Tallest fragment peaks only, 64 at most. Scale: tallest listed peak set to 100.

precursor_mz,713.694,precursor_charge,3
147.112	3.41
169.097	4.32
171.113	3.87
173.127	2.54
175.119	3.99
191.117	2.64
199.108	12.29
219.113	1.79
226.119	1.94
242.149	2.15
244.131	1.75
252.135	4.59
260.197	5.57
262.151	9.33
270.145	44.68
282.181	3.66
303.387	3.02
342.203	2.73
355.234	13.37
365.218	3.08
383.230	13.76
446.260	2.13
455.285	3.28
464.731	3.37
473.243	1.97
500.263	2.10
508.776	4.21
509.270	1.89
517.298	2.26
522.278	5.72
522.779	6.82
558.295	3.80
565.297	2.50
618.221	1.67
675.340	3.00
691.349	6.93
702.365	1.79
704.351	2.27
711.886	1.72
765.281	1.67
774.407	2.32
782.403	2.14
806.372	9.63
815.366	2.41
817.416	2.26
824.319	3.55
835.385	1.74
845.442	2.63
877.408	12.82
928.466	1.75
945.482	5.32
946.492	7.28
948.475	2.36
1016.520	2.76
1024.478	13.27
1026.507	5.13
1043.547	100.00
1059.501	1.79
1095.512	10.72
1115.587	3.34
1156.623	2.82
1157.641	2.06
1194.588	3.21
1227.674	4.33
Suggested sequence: DKHPPELQVAFADC[+71.0371]AADIK - 99%
Mods: propionamide on C14
Molecular formula: C94H147N25O30S
Backbone bonds with an ion: 12 of 18
Protein match: Small ribosomal subunit protein mS39 (PTCD3, Q96EY7)
Location: 538-556
Peak assignments: 147.112 y1 | 226.119 b2-H2O | 244.131 b2 | 260.197 y2 | 446.260 y4 | 464.731 b8-NH3^2 | 473.243 b8^2 | 500.263 y5-NH3 | 517.298 y5 | 522.779 b9^2 | 558.295 b10^2 | 565.297 int. PPELQ | 691.349 y6 | 806.372 y7 | 817.416 b7 | 877.408 y8 | 928.466 b8-NH3 | 945.482 b8 | 948.475 y17^2 | 1024.478 y9 | 1095.512 y10 | 1115.587 b10 | 1194.588 y11

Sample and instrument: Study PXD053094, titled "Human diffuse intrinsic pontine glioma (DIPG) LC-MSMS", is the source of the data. The sample was taken from Homo sapiens. Experimental condition: material: anti-Flag immunoprecipitate from whole-cell lysate; extract: Flag affinity pull-down, SDS-PAGE gel bands. Digested with trypsin. Peptides were fragmented with HCD and the spectra were recorded on Q Exactive HF.